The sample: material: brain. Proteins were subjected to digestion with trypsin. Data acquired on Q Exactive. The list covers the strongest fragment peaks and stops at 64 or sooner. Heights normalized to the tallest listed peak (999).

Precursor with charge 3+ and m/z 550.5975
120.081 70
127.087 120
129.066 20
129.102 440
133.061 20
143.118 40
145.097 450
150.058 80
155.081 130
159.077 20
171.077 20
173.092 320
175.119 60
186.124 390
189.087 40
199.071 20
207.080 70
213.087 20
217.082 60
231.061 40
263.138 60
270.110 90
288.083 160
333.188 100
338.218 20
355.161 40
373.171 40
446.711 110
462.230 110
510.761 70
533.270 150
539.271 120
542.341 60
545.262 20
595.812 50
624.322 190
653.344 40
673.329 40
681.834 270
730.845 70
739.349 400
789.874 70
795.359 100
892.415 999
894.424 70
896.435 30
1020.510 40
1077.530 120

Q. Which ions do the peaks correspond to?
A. 120.081: imm F, 145.097: a2, 155.081: b2-H2O, 159.077: internal-AS, 173.092: b2, 175.119: y1, 186.124: internal-GK, 189.087: internal-TD-CO, 199.071: internal-TD-H2O, 213.087: internal-PD, 217.082: internal-TD, 231.061: internal-DN(+0.98), 270.110: b3-H2O, 288.083: internal-DN(+0.98)G, 333.188: y3, 446.711: y8^2+, 462.230: y4, 510.761: y9^2+, 533.270: y5, 539.271: y10^2+, 595.812: y11^2+, 624.322: y12^2+, 673.329: y13-NH3^2+, 681.834: y13^2+, 739.349: y14^2+, 789.874: y15^2+, 795.359: y7, 892.415: y8, 1020.510: y9, 1077.530: y10

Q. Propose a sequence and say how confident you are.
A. ATDN(+0.98)GLGKPDFAEASR
Chance of being right: 99%

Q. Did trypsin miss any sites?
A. The peptide contains none.

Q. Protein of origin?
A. Potassium voltage-gated channel subfamily A member 6 (Kcna6, Q61923), residues 491 to 506.

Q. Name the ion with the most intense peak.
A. At m/z 892.415 the ion is y8, which denotes the last 8 residues (PDFAEASR), charge 1+.